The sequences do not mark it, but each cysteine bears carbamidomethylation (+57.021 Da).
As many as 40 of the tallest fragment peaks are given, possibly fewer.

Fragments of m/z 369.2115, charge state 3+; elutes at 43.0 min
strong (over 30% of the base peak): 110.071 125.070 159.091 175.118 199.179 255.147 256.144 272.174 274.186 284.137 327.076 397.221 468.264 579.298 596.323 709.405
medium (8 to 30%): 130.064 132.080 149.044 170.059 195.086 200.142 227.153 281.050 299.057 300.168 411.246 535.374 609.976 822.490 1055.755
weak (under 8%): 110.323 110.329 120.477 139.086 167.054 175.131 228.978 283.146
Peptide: PWLLQGHVR (prob. 99%)
Mass error: -5.9 ppm
Matched intensity: 65%
Cleavages seen: 7 of 8
Neutral mass: 1104.613 Da
Stretches of unproven order: P1-W2
Peak labels: 110.071 is immonium H, 159.091 is immonium W, 175.118 is y1, 195.086 is GH internal, 256.144 is a2, 272.174 is WL-CO internal, 274.186 is y2, 284.137 is b2, 300.168 is WL internal, 397.221 is b3, 411.246 is y3, 468.264 is y4, 579.298 is y5-NH3, 596.323 is y5, 709.405 is y6, 822.490 is y7

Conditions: The origin of the sample is Homo sapiens. Peptides were produced with trypsin as the protease. Fragmented by HCD.